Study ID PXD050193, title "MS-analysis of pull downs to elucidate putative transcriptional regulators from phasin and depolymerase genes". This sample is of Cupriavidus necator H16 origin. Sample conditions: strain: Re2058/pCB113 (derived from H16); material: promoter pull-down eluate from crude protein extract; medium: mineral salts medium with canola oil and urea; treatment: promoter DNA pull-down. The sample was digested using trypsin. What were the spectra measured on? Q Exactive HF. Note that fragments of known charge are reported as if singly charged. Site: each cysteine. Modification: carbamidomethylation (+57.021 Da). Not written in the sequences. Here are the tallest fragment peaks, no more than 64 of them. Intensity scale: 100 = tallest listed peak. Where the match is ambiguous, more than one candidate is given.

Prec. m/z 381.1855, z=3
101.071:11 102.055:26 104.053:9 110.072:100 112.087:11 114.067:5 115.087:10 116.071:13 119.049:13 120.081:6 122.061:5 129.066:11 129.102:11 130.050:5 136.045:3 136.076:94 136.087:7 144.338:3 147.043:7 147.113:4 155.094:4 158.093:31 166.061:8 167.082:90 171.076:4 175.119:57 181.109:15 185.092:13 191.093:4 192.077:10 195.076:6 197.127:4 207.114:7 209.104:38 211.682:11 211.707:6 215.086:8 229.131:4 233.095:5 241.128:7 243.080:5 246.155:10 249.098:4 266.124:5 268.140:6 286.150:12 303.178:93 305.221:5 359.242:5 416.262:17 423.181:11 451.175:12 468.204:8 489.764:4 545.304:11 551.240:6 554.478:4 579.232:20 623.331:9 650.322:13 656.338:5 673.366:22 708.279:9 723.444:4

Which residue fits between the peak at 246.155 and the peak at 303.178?
Taking the difference yields 57.023, in agreement with glycine (G), residue mass 57.021.

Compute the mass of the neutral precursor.
That works out to 1140.535 Da: (m/z − 1.00728) × 3.

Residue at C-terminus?
Arginine, written R.

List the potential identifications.
EMAHQEIGAR
Reliability: 99%

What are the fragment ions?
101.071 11 imm(Q)
102.055 26 a1
104.053 9 imm(M)
110.072 100 imm(H)
112.087 11 imm(R-NH3)
114.067 5 ?
115.087 10 ?
116.071 13 ?
119.049 13 ?
120.081 6 ?
122.061 5 ?
129.066 11 int GA
129.102 11 ?
130.050 5 ?
136.045 3 ?
136.076 94 ?
136.087 7 ?
144.338 3 ?
147.043 7 ?
147.113 4 ?
155.094 4 ?
158.093 31 y1-NH3
166.061 8 ?
167.082 90 ?
171.076 4 ?
175.119 57 y1
181.109 15 int AH-CO
185.092 13 ?
191.093 4 ?
192.077 10 ?
195.076 6 ?
197.127 4 ?
207.114 7 ?
209.104 38 int AH
211.682 11 ?
211.707 6 ?
215.086 8 ?
229.131 4 y2-NH3
233.095 5 a2
241.128 7 ?
243.080 5 b2-H2O
246.155 10 y2
249.098 4 ?
266.124 5 int HQ
268.140 6 ?
286.150 12 y3-NH3
303.178 93 y3
305.221 5 ?
359.242 5 ?
416.262 17 y4
423.181 11 ?
451.175 12 b4-H2O
468.204 8 int MAHQ
489.764 4 ?
545.304 11 y5
551.240 6 ?
554.478 4 ?
579.232 20 b5-H2O
623.331 9 ?
650.322 13 ?
656.338 5 y6-NH3
673.366 22 y6
708.279 9 b6-H2O
723.444 4 ?

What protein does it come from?
Translation initiation factor IF-3 (infC, A0AAE5ZCV1), residues 128 to 137.

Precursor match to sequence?
Calculated m/z 381.1855 implies an error of +0.1 ppm.

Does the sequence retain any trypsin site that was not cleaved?
There are none.